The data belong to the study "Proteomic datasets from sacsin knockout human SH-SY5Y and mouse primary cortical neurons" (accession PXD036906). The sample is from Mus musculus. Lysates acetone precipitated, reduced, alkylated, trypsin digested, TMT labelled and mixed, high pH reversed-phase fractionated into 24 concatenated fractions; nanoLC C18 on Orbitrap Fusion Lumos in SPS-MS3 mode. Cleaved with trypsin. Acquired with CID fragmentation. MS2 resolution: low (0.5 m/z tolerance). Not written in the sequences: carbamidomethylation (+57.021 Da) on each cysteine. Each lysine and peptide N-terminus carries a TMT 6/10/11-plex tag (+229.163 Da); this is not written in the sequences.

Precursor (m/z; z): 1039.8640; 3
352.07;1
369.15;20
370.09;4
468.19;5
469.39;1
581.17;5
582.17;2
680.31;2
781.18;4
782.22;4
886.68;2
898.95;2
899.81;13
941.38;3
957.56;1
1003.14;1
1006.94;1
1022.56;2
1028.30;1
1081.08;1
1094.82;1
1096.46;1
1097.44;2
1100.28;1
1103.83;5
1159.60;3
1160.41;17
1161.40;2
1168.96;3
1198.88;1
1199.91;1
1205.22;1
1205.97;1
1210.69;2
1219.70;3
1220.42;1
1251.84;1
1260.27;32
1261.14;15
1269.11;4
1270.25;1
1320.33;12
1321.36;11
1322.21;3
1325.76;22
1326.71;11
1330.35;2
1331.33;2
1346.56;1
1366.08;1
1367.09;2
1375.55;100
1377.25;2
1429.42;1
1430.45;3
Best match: YFCQLYTDPPQESYTTITVLVPPR 0.90
PTMs: only the fixed ones
Molecular formula: C141[13C]4H218N31[15N]O42S
Calculated monoisotopic mass: 3116.5732 Da
Precursor mass error: -1.0 ppm
Explained intensity: 75%
Cleavages seen: 8 of 23
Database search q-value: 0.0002
Protein match: Cell adhesion molecule 1 (Cadm1, Q8R5M8)
Position in protein: 125-148
Organism: Mus musculus
Measured neutral mass: 3116.570 Da
Annotated peaks: 369.15 -> y3; 468.19 -> y4; 581.17 -> y5; 680.31 -> y6; 781.18 -> y7; 899.81 -> y16++; 941.38 -> b5; 1320.33 -> b8; 886.68 -> b12++; 1168.96 -> b17++; 1219.70 -> b18++; 1269.11 -> b19++; 1325.76 -> b20++; 1375.55 -> b21++; 1260.27 -> b19-H2O++; 1160.41 -> b17-H2O++ or b17-NH3++; 370.09 -> y3 iso1; 582.17 -> y5 iso1; 1321.36 -> b8 iso1